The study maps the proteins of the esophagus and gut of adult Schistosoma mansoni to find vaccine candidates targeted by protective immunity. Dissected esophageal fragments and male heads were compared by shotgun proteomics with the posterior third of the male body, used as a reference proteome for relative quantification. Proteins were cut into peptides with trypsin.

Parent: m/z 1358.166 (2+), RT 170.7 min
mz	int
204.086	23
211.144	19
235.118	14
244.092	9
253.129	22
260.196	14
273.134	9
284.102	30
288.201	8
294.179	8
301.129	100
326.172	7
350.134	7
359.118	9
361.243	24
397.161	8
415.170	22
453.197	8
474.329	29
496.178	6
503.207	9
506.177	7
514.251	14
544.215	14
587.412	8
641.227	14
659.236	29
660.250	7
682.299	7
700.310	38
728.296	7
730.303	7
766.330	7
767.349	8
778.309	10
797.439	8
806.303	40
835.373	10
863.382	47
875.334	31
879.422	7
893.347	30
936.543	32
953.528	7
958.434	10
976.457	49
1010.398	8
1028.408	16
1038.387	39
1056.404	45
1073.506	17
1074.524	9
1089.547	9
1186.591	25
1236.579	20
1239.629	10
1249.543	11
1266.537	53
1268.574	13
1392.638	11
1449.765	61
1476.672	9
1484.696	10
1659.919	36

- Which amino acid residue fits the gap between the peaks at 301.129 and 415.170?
  Observed difference: 114.041. Matching residue: asparagine (N). Residue mass: 114.043.

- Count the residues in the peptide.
  Residue count: 23.

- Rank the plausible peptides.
  YHNEDFSYPIPITSDGEYILTLK
Chance of being right: 99%
Also possible: nothing close

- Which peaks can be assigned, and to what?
  * 260.196 = y2+
* 361.243 = y3+
* 474.329 = y4+
* 587.412 = y5+
* 936.543 = y8+
* 1239.629 = y11+
* 1449.765 = y13+
* 1659.919 = y15+
* 301.129 = b2+
* 415.170 = b3+
* 544.215 = b4+
* 659.236 = b5+
* 806.303 = b6+
* 893.347 = b7+
* 1056.404 = b8+
* 1266.537 = b10+
* 682.299 = b11++
* 1476.672 = b12+
* 397.161 = b3-H2O+
* 641.227 = b5-H2O+
* 875.334 = b7-H2O+
* 1038.387 = b8-H2O+
* 273.134 = a2+
* 778.309 = a6+
* 1028.408 = a8+
* 211.144 = internal-PI
* 244.092 = internal-NE
* 350.134 = internal-DFS
* 359.118 = internal-NED
* 496.178 = internal-HNED
* 514.251 = internal-PITSD

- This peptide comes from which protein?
  Malectin domain-containing protein (A0A5K4F9E9), residues 29 to 51.

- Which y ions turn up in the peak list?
  y2, y3, y4, y5, y8, y11, y13 and y15.